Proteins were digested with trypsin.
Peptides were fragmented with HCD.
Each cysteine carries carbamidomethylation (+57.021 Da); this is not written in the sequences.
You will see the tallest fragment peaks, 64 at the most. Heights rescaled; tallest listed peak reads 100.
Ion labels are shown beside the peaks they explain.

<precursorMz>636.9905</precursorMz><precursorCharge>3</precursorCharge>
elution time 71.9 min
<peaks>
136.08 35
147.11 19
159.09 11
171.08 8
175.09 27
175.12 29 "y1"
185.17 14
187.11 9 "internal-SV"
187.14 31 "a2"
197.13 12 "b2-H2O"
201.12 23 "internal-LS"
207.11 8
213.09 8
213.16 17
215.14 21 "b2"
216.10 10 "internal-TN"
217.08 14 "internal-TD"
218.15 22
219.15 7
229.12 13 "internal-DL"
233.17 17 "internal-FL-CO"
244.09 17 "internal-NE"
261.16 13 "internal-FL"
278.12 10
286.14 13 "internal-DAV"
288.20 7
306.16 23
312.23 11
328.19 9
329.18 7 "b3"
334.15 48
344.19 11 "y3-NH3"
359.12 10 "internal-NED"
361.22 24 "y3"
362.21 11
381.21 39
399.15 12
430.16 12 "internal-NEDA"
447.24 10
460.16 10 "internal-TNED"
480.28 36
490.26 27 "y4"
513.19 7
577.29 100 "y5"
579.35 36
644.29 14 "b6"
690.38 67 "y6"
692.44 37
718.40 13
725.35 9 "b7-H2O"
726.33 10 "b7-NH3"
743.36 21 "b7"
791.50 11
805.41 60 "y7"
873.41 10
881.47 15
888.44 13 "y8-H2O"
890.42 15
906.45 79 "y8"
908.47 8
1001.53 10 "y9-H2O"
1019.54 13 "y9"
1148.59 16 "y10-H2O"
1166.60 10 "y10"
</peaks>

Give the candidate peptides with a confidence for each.
- LTNEDAVFLTDLSESVR [0.99]

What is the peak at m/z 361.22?
m/z 361.22 corresponds to y3, i.e. the last 3 residues (SVR), charge 1+.